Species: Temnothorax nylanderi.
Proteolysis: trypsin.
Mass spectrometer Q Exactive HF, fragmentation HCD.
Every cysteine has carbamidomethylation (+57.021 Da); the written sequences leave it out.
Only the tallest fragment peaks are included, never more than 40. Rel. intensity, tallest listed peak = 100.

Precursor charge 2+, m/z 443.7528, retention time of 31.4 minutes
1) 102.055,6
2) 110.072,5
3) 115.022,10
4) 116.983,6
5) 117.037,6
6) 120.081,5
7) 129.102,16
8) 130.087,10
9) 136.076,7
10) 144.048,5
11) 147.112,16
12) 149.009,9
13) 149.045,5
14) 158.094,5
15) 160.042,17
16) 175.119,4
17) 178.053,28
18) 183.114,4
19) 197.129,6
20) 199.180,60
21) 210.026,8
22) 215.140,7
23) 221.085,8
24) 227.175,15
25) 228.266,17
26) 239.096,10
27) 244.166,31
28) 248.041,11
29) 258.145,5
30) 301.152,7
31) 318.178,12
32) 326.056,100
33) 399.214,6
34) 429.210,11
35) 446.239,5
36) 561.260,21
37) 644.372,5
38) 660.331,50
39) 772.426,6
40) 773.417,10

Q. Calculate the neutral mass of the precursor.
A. The calculation (m/z − 1.00728) × 2 returns 885.491 Da.

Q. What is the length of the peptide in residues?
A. The peptide has 8 residues.

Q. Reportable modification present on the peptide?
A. No, none.

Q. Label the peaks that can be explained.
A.
* 147.112 = y1
* 318.178 = y3
* 446.239 = y4
* 561.260 = y5
* 660.331 = y6
* 773.417 = y7
* 227.175 = b2
* 129.102 = y1-18
* 130.087 = y1-17
* 301.152 = y3-17
* 429.210 = y4-17
* 199.180 = a2

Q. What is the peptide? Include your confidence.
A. LIVDQNGK - 0.99